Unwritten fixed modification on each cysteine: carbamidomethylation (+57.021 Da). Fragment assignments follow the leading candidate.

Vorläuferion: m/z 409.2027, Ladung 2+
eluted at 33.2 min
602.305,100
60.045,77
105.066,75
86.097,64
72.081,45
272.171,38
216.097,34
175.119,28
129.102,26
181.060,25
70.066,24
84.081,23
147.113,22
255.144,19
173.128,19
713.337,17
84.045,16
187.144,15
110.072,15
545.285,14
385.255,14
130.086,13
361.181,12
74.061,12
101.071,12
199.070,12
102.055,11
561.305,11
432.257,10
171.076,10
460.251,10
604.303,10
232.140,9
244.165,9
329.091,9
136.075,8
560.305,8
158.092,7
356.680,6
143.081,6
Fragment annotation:
ion	m/z
y1	175.119
y2	272.171
y3	385.255
y4	545.285
y5	602.305
b2	216.097
y1-NH3	158.092
y2-NH3	255.144
y6-NH3	713.337
b2-NH3	199.070
a1	60.045
immonium P	70.066
immonium Q-NH3	84.045
immonium L/I	86.097
immonium Q	101.071
Putative peptide: SQGCLPR
P(correct): 99%
Mods: only the fixed ones | Molecular formula: C32H56N12O11S | Explained intensity: 53% | Bonds covered: 5 of 6 | Source protein: Regulator of G-protein signaling 14 (Rgs14, P97492) | Protein positions: 462-468 | Organism: Mus musculus | Residues the ladder does not order: S1-Q2

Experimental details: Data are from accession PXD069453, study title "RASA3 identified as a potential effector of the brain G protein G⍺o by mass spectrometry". The sample is from Mus musculus. Experimental condition: material: whole brain lysate immunoprecipitate; treatment: anti-Gαo IP, GDP; dose: 100 µM nucleotide; extract: gel plug in-gel tryptic digest. Proteins were digested with trypsin. Fragmentation by HCD; spectra measured on Q Exactive Plus.